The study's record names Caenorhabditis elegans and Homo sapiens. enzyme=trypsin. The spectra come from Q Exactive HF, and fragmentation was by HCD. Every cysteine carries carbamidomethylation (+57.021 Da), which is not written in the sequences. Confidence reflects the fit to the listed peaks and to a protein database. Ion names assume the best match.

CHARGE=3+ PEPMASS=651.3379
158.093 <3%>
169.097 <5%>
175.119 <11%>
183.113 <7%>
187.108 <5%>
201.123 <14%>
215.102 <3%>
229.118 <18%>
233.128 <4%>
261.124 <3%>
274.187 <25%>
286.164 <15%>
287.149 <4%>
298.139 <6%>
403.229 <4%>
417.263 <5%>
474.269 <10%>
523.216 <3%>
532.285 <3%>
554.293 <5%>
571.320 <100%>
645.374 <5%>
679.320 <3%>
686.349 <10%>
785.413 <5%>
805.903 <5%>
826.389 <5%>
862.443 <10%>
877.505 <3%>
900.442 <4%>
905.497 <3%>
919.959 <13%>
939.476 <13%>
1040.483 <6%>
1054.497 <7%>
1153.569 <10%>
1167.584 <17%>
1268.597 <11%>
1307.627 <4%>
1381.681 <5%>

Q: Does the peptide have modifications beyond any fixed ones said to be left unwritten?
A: None.

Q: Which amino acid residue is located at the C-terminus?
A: R (arginine).

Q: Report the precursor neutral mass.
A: Mass (neutral) 1950.992 Da, computed as (m/z − 1.00728) × 3.

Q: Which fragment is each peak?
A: 175.119 = y1 | 274.187 = y2 | 403.229 = y3 | 474.269 = y4 | 571.320 = y5 | 286.164 = y5++ | 686.349 = y6 | 785.413 = y7 | 900.442 = y8 | 1307.627 = y11 | 805.903 = y13++ | 862.443 = y14++ | 919.959 = y15++ | 229.118 = b2 | 645.374 = b5 | 905.497 = b7 | 1167.584 = b9 | 1381.681 = b11 | 158.093 = y1-NH3 | 554.293 = y5-NH3 | 201.123 = a2 | 169.097 = internal-PA | 187.108 = internal-DV-CO | 215.102 = internal-DV | 233.128 = internal-PY-CO | 261.124 = internal-PY | 298.139 = internal-PAE | 417.263 = internal-LFR | 523.216 = internal-PYFD | 532.285 = internal-DLFR

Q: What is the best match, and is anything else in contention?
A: IDLFRPYFDVDPAEVR (near certain, 99%)

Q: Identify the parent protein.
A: Protein YIPF (CELE_Y53C12A.3, O18212, Caenorhabditis elegans), residues 60 to 75.

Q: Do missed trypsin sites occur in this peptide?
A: It has none.

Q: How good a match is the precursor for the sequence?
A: Expected m/z 651.3353; deviation +4.0 ppm.